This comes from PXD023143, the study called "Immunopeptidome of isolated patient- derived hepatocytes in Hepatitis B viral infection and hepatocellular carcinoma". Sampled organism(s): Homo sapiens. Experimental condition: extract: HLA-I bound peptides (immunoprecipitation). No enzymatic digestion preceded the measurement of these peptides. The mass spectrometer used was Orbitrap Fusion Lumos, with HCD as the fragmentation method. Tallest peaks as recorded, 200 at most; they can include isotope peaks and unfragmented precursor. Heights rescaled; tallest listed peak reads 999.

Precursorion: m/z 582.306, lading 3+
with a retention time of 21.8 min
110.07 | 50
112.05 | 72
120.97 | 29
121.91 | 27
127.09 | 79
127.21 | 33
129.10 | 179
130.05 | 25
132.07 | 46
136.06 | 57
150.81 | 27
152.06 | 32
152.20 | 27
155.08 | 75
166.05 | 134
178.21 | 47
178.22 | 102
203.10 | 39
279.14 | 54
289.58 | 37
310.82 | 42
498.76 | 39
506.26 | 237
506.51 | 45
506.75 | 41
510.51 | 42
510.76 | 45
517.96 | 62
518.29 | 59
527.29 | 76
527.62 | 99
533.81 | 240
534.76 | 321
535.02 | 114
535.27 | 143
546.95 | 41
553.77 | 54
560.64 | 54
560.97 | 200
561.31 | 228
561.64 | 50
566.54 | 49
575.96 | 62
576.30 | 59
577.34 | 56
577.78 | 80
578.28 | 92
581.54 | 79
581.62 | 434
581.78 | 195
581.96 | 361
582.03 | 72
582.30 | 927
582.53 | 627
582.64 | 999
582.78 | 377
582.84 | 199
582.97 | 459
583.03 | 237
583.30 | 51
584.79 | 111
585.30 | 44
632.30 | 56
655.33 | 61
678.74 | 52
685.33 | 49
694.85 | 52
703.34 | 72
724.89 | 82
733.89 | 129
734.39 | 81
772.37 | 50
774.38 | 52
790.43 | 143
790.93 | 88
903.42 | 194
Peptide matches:
1. RSESTAAAEHKGKIIM(+15.99) (probable, 90%)
Modifications: oxidation on M16; Formula: C72H125N23O25S; Intensity explained: 42%; Measured neutral mass: 1743.896 Da; Stretches of unproven order: R1-A6, H10-K11, G12-I14
Ion assignments: [(110.07, "imm H"), (166.05, "y1"), (279.14, "y2"), (560.97, "p-CH4SO^3+"), (561.31, "p-CH4SO^3+ 13C"), (561.64, "p-CH4SO^3+ 13C2"), (576.30, "p-H2O^3+"), (577.34, "y5"), (582.30, "p^3+"), (582.64, "p^3+ 13C"), (582.97, "p^3+ 13C2"), (584.79, "b11^2+"), (632.30, "b6"), (685.33, "b7-H2O"), (703.34, "b7"), (724.89, "b14-H2O^2+"), (733.89, "b14^2+"), (734.39, "b14^2+ 13C"), (774.38, "b8"), (790.43, "b15^2+"), (790.93, "b15^2+ 13C"), (903.42, "b9")]